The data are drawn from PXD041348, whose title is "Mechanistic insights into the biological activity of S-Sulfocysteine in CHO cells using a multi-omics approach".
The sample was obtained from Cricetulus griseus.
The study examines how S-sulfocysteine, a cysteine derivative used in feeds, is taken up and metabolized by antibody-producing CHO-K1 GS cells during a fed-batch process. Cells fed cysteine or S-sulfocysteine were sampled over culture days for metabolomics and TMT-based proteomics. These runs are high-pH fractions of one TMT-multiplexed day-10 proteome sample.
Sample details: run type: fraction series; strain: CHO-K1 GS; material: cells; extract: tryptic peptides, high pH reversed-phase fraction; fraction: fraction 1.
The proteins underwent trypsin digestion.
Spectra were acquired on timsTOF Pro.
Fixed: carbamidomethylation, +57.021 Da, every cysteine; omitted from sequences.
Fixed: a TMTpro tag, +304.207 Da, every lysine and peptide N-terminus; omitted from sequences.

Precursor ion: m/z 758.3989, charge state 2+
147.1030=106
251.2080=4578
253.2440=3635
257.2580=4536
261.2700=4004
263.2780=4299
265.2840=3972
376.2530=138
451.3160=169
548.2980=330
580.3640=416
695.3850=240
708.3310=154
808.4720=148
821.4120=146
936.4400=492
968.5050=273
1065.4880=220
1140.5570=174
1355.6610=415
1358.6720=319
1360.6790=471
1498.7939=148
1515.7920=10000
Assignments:
451.3160: y1
580.3640: y2
695.3850: y3
808.4720: y4
968.5050: y5
1140.5570: y7
376.2530: b1
548.2980: b3
708.3310: b4
821.4120: b5
936.4400: b6
1065.4880: b7
1515.7920: precursor
Shortlist:
1. AGDCLDEK	90%
PTMs: only the fixed ones
Precursor error: -4.2 ppm
Intensity explained: 33%
Bonds covered: 6 of 7
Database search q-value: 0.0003